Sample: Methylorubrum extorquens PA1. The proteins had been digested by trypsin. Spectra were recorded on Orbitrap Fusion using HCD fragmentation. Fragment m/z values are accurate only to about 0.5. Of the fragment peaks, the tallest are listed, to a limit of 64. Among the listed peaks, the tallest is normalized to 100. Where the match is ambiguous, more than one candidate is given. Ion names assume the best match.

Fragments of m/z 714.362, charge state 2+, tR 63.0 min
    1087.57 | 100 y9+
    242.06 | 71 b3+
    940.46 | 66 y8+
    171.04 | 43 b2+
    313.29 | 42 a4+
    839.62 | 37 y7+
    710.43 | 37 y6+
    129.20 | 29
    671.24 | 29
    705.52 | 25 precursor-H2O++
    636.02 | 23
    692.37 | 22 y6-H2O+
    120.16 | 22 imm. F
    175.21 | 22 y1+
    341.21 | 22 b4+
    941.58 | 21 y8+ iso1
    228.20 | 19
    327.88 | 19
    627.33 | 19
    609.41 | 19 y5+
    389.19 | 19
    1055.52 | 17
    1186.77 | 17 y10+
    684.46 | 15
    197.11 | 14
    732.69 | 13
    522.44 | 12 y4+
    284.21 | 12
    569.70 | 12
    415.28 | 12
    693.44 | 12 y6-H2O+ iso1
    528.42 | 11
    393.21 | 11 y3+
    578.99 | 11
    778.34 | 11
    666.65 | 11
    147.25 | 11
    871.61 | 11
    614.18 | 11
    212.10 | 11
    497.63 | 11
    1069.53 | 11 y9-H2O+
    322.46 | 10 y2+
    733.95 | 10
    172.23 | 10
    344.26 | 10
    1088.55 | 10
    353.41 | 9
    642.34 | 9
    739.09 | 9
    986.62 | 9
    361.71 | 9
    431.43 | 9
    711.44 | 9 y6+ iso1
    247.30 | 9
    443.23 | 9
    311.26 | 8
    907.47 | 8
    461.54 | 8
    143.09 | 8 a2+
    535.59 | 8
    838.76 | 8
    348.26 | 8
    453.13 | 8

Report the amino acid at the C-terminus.
Arginine, R.

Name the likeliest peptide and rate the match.
LGAVFTETSEAFR, 99%

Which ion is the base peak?
m/z 1087.57 is identified as y9+, representing the last 9 residues (FTETSEAFR), charge 1+.

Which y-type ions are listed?
y1, y2, y3, y4, y5, y6, y7, y8, y9 and y10.

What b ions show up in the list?
b2, b3 and b4.

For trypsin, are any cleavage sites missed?
None.